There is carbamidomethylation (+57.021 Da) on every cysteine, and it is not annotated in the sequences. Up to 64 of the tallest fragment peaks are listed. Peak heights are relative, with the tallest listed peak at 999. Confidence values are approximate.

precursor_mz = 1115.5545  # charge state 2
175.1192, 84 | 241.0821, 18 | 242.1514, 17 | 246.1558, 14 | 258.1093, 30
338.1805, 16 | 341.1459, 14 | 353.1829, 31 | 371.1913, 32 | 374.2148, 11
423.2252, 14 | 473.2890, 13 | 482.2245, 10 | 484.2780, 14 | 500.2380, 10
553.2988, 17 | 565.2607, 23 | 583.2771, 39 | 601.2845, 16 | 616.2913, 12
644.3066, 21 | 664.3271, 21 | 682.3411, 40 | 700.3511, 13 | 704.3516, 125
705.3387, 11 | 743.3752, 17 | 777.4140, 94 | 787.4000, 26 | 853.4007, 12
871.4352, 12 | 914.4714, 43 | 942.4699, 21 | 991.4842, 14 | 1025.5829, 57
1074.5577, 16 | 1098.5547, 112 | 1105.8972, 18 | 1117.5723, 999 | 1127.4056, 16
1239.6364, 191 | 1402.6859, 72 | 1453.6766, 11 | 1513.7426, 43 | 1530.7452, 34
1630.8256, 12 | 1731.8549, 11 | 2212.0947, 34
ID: ELQETVQYPVEHPEKFEK (98%)
Mods: none
Chemical formula: C101H152N24O33
Theoretical neutral mass: 2229.0954 Da
Intensity explained: 28%
Backbone bonds with an ion: 9 of 17
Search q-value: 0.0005
Precursor neutral mass: 2229.094 Da
Assigned peaks:
- 1239.6364: y(10)+
- 777.4140: y(6)+
- 1402.6859: y(11)+
- 1513.7426: y(12)-NH3+
- 914.4714: y(7)+
- 682.3411: b(6)-H2O+
- 583.2771: b(5)-H2O+
- 1530.7452: y(12)+
- 371.1913: b(3)+
- 353.1829: b(3)-H2O+
- 601.2845: b(5)+
- 991.4842: b(8)+
- 423.2252: y(3)+
- 700.3511: b(6)+
- 1453.6766: b(12)+
- 482.2245: b(4)-H2O+
- 500.2380: b(4)+

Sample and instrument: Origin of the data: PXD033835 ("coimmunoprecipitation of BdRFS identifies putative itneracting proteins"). The sample is from Brachypodium distachyon. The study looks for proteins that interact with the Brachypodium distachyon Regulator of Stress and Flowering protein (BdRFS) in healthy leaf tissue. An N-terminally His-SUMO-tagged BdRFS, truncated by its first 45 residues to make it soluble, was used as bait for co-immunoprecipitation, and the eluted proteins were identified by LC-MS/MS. Experimental condition: material: leaf; health: healthy; extract: co-immunoprecipitation eluate, in-gel trypsin digest. The protease used was trypsin. Which instrument? Q Exactive HF. Fragment peaks have been charge-reduced to 1+ wherever their charge could be determined.